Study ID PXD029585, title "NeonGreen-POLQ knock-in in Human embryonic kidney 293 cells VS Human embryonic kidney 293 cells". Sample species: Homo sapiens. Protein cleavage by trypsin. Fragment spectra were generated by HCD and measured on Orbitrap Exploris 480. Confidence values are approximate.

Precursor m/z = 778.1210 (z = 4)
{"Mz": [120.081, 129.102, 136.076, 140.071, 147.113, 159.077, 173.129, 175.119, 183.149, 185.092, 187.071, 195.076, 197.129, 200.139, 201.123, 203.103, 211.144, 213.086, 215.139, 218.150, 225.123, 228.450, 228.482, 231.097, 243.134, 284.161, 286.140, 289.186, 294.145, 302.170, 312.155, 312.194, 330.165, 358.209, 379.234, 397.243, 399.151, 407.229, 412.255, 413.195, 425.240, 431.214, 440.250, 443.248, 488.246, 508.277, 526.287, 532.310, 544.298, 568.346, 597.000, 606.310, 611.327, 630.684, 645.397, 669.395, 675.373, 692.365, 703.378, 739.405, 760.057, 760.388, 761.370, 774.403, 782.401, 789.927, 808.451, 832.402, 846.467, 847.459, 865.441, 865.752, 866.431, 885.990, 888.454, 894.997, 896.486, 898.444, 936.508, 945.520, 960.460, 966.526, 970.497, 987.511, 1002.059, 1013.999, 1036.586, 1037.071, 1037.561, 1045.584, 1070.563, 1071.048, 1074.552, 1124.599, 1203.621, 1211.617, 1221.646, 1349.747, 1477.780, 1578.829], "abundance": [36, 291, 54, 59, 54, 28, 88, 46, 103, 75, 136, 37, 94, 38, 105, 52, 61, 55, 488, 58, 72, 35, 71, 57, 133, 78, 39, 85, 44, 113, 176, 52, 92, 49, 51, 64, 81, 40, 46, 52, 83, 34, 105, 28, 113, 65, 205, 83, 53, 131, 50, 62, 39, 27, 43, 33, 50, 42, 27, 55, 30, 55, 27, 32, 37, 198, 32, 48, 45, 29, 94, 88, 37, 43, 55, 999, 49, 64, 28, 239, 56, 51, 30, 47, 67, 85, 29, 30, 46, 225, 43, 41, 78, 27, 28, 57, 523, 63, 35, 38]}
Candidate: ETGEVVDCHLSDMLQQLHSVNASKPSER
ID confidence: highly likely, 90%
Lower-ranked matches: -
Modified residues: none | Calculated mass: 3108.4604 Da | Precursor error: -1.8 ppm | Matched intensity: 14% | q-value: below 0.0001 | Species: Homo sapiens | Order not fixed by the main ion series: E1-T2, G3-E4, D7-H9, D12-M13, L14-L17, S23-K24, P25-E27
Marked peaks:
- y1, 175.119
- a2, 203.103
- b2-H2O, 213.086
- b2, 231.097
- b4-H2O, 399.151
- y4, 488.246
- y11++, 606.310
- y6, 703.378
- y7, 774.403
- y14-NH3++, 782.401
- y22+++, 832.402
- y15++, 847.459
- y8, 888.454
- y24+++, 898.444
- y26+++, 960.460
- y17++, 970.497
- y9, 987.511
- y18++, 1013.999
- y19++, 1070.563
- y10, 1074.552
- y11, 1211.617
Looks chimeric with: ELSLTPITGAKPSATGYLGSVAAK [z=3] - y1 147.113, y2 218.150, b2 243.134, y3 289.186, b3 330.165, b4 443.248, y6 532.310, b5 544.298, y7 645.397, y10 966.526, y11 1037.561, y12 1124.599, y13 1221.646, y14 1349.747